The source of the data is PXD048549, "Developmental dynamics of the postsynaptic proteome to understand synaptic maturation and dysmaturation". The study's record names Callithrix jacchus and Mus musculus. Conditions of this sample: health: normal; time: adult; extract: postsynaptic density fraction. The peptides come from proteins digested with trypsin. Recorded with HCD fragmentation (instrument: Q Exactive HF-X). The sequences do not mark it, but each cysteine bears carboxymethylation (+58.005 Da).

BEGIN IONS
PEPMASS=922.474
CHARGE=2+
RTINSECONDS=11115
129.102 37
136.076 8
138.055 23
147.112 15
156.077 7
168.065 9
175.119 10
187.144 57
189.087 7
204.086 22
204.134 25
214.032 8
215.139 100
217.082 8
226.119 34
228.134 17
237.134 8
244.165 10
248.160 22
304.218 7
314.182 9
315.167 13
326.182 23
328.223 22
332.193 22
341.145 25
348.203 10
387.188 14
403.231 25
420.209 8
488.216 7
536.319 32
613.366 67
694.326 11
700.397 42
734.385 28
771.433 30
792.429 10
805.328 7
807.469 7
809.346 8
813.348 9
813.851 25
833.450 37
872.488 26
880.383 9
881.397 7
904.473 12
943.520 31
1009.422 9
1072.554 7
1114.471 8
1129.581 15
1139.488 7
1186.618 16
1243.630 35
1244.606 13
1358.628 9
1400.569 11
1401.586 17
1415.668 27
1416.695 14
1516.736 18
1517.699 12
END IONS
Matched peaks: y1-H2O 129.102 | y1 147.112 | a2 187.144 | y2 204.134 | b2 215.139 | y3-H2O 314.182 | y3-NH3 315.167 | b3 328.223 | y3 332.193 | int. LTGD 387.188 | y4 403.231 | y6 613.366 | y7 700.397 | y8 771.433 | y9 872.488 | y10 943.520 | y11 1072.554 | y12 1129.581 | y13 1186.618 | y14 1243.630 | y16 1415.668 | y17 1516.736
Top candidate: TLLTGDGGGEATASPLAQGK
Confidence: very high, 99%
Elemental formula: C77H130N22O30 | Theoretical neutral mass: 1842.9323 Da | Explained intensity: 53% | Bonds covered: 16 of 19 | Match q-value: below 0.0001 | From protein: Myosin phosphatase Rho interacting protein (MPRIP, A0A5F4VTR4) | Position in protein: 2173-2192 | Residues the ladder does not order: T1-L2, G5-D6, P15-L16